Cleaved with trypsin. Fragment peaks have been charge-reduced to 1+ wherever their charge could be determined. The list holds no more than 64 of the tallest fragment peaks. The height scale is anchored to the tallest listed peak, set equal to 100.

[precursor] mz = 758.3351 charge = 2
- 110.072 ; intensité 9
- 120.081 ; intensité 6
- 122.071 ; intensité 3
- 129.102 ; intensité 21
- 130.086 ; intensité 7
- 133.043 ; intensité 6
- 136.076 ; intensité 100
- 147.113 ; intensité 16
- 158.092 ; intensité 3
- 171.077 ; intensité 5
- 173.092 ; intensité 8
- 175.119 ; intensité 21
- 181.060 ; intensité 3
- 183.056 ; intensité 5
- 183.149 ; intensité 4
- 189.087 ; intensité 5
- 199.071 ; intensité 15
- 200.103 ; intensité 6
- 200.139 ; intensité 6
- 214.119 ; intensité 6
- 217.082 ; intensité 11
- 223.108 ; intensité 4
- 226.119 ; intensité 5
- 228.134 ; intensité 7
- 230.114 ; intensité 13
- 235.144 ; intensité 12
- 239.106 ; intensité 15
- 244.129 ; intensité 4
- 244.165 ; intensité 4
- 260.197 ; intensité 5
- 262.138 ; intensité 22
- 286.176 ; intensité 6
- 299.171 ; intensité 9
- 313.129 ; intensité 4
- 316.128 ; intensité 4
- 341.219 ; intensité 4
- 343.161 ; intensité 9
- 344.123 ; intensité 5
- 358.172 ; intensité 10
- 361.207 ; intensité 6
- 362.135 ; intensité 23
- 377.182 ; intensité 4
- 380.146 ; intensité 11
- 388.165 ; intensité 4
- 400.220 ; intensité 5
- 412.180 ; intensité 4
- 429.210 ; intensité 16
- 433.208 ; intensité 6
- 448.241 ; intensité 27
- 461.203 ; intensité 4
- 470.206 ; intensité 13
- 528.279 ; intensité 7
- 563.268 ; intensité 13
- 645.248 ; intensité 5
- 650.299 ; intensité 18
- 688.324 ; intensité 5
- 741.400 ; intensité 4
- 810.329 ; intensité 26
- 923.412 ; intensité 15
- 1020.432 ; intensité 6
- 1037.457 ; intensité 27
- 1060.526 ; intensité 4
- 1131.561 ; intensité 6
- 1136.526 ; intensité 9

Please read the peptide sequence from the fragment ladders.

The precursor is at m/z 758.3351, its charge is 2+, and its neutral mass is 1514.656 Da.

Take water plus a proton (19.018) as the start and read the y series from the C-terminus:
y1 147.113: +128.095 = K
y2 262.138: +115.025 = D
y3 361.207: +99.069 = V
y4 448.241: +87.034 = S
y5 563.268: +115.027 = maybe D
y6 650.299: +87.031 = S
y7 810.329: +160.030 = C(+57.02)
y8 923.412: +113.083 = L/I
y9 1037.457: +114.045 = N
y10 1136.526: +99.069 = V
Final y -> MH+: 379.14 = a gap (residues unknown)

Stepping through the b ions from the N-terminus, beginning from a proton (1.007):
b2 217.082: +216.075 = a gap consistent with D + T, or E + S
b3 380.146: +163.064 = Y

These steps get as far as <gap 216.075>YVNLC[Carbamidomethyl]S<gap 115.027>SVDK, leaving the gaps open. Read L as L or I.

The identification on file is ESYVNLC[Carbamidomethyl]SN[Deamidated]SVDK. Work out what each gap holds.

The gap of 216.075 is ES, calculated 216.075.
The gap of 115.027 is N[Deamidated], calculated 115.027.
The whole peptide comes to 1514.656 Da, against 1514.656 measured.

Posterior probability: 99%
Ions assigned: 136.076 [imm. Y]; 448.241 [y4]; 1037.457 [y9]; 810.329 [y7]; 362.135 [b3-H2O]; 262.138 [y2]; 129.102 [y1-H2O]; 650.299 [y6]; 147.113 [y1]; 199.071 [b2-H2O]; 923.412 [y8]; 563.268 [y5]; 217.082 [b2]; 380.146 [b3]; 1136.526 [y10]; 228.134 [NL internal]; 130.086 [y1-NH3]; 1020.432 [y9-NH3]; 200.139 [NL-CO internal]; 361.207 [y3]; 214.119 [VN internal]; 133.043 [imm. C(cam)]; 189.087 [a2]; 688.324 [b6-H2O]; 377.182 [YVN internal]; 244.129 [y2-H2O]; 461.203 [b4-H2O]; 388.165 [NLC[Carbamidomethyl] internal]